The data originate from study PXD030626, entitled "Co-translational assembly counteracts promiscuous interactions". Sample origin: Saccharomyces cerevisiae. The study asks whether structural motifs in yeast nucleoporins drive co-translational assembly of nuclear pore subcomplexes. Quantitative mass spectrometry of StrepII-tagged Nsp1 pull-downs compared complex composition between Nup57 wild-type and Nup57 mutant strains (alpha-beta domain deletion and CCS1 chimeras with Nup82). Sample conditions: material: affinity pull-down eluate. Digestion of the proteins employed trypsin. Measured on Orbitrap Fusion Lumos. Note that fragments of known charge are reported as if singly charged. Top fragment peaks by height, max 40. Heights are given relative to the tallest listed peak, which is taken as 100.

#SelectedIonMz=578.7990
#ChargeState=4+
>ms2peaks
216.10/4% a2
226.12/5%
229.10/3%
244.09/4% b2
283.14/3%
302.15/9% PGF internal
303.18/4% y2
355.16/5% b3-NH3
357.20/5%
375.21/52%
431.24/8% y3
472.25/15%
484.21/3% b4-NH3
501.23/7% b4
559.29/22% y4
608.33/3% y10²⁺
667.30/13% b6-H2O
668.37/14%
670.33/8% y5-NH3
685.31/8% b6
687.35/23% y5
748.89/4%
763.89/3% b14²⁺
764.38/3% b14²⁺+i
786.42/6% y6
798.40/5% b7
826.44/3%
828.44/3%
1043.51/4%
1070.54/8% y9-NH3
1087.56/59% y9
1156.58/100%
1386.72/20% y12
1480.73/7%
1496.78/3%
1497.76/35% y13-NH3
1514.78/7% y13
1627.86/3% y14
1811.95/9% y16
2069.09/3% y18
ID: NEKEPSLQGNKPGFVQQQQR
Match confidence: confident
Modified residues: none | Chemical formula: C98H158N32O33 | Calculated mass: 2311.1669 Da | Share of listed intensity explained: 56% | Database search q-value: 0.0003 | Precursor neutral mass: 2311.167 Da | Residues whose order the peaks leave open: N1-E2, K3-E4, P5-S6, G9-N10, P12-F14, Q19-R20